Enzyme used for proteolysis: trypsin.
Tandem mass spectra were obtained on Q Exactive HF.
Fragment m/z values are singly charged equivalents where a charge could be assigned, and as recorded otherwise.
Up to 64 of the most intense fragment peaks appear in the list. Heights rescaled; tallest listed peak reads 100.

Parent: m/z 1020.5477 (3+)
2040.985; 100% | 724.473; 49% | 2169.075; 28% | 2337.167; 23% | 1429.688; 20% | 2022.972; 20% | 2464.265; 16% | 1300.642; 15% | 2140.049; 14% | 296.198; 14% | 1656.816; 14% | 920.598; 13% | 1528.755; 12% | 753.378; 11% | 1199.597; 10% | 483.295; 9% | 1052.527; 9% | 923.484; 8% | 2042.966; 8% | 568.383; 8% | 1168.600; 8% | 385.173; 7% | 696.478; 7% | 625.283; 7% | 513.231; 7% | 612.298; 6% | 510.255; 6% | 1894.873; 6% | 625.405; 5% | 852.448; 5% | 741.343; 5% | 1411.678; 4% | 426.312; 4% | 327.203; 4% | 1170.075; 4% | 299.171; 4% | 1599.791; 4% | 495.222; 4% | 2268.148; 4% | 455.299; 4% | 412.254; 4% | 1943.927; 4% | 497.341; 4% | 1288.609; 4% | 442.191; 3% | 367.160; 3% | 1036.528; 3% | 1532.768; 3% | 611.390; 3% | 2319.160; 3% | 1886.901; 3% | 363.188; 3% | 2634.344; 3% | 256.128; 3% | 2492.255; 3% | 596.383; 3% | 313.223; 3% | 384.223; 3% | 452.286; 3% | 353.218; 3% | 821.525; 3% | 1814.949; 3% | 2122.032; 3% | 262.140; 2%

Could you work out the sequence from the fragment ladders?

Precursor neutral mass is 3058.621 Da (m/z 1020.5477, charge state 3+).

y-ion series, C-terminus onward, starting at 19.018 (water plus a proton):
y2 262.140: +243.122 = perhaps D + K, or R + S (order unknown)
y3 363.188: +101.048 = T
y4 510.255: +147.067 = F
y5 625.283: +115.028 = D
y6 753.378: +128.095 = K
y7 852.448: +99.070 = V
y8 923.484: +71.036 = A
y9 1052.527: +129.043 = E
y10 1199.597: +147.070 = F
y11 1300.642: +101.045 = T
y12 1429.688: +129.046 = E
y13 1528.755: +99.067 = V
y14 1599.791: +71.036 = A
y15 1656.816: +57.025 = G
y17 1886.901: +230.085 = perhaps E + T (order unknown)
y18 1943.927: +57.026 = G
y19 2040.985: +97.058 = P
y20 2140.049: +99.064 = V
y(n) 2492.255: +352.206 = an unread stretch
y(n) 2634.344: +142.089 = possibly A + A
What remains between the final y ion and the whole peptide (MH+)? 425.28 = an unread stretch

b series, read from the N-terminus, starting from a proton (1.007):
b(n) 313.223: +312.216 = possibly R + R
b(n) 426.312: +113.089 = L/I
b(n) 497.341: +71.029 = A
b(n) 568.383: +71.042 = A
b(n) 625.405: +57.022 = G
b(n) 724.473: +99.068 = V
b(n) 821.525: +97.052 = P
b(n) 920.598: +99.073 = V

Reading, N- to C-terminus: {312.216}LAAGVPVVPG{230.085}GAVETFEAVKDFT{243.122} (unresolved stretches are given as masses). L = Leu or Ile.

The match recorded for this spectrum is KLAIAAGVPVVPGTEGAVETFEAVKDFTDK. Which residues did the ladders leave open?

KLA weighs 312.216, for the gap of 312.216.
TE weighs 230.090, for the gap of 230.085.
DK weighs 243.122, for the gap of 243.122.
Whole peptide: calculated 3058.623 Da, measured 3058.621.

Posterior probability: 0.99
Matched peaks: 2040.985 y19, 724.473 b8, 1429.688 y12, 2022.972 y19-H2O, 1300.642 y11, 2140.049 y20, 296.198 b3-NH3, 1656.816 y15, 920.598 b10, 1528.755 y13, 753.378 y6, 1199.597 y10, 1052.527 y9, 923.484 y8, 568.383 b6, 385.173 PGTE internal, 696.478 a8, 625.283 y5, 513.231 PGTEGA internal, 510.255 y4, 625.405 b7, 852.448 y7, 1411.678 y12-H2O, 426.312 b4, 327.203 AIAA internal, 299.171 AAGV internal, 1599.791 y14, 1943.927 y18, 497.341 b5, 442.191 PGTEG internal, 2319.160 y22-NH3, 1886.901 y17, 363.188 y3, 2634.344 y26, 256.128 PGT internal, 2492.255 y24, 313.223 b3, 452.286 b10-NH3++, 353.218 GVPV internal, 821.525 b9, 2122.032 y20-H2O, 262.140 y2